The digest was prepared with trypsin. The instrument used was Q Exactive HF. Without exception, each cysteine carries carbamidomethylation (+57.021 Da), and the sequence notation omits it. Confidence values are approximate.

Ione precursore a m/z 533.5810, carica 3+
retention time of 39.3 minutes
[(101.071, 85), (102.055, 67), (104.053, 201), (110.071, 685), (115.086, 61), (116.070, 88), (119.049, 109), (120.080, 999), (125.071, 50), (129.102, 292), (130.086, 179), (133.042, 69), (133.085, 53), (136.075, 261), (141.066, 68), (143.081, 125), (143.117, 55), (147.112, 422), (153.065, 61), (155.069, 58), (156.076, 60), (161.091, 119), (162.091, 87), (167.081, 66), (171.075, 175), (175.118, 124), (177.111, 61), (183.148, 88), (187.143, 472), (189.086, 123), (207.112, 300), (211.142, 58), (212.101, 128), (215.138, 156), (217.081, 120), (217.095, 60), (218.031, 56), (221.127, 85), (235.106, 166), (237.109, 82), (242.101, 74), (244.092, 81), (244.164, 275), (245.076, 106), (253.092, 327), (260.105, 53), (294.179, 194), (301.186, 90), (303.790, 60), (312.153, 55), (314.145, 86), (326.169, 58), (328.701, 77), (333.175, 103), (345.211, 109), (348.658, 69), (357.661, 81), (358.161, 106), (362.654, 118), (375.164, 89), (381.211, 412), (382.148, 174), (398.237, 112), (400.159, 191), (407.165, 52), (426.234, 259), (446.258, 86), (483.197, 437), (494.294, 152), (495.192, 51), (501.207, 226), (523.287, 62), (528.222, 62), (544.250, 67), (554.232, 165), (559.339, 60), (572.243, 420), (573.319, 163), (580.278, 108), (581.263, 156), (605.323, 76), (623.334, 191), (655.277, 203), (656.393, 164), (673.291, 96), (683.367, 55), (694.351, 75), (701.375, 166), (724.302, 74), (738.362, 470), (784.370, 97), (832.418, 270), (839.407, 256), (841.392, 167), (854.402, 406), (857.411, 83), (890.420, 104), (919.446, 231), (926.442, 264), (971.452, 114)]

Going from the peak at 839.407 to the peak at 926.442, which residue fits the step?
The peaks are 87.035 apart, matching serine (S) with residue mass 87.032.

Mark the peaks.
mz,ion
147.112,y1+
294.179,y2+
381.211,y3+
494.294,y4+
623.334,y5+
738.362,y6+
839.407,y7+
926.442,y8+
253.092,b2+
400.159,b3+
501.207,b4+
572.243,b5+
673.291,b6+
129.102,y1-H2O+
130.086,y1-NH3+
605.323,y5-H2O+
382.148,b3-H2O+
483.197,b4-H2O+
242.101,b4-H2O++
554.232,b5-H2O+
655.277,b6-H2O+
544.250,a5+
161.091,internal TS-CO
171.075,internal TS-H2O
189.086,internal TS
207.112,internal SF-CO
217.081,internal TD
217.095,internal SF-H2O
235.106,internal SF
245.076,internal DE
358.161,internal DEL
102.055,imm(E)
110.071,imm(H)
120.080,imm(F)

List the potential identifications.
HDFTATSTDELSFK
Estimated confidence: confident, 99%
Alternative assignments: nothing close

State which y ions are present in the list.
y1, y2, y3, y4, y5, y6, y7 and y8.

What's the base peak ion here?
m/z 120.080, ion imm(F), the immonium ion of phenylalanine.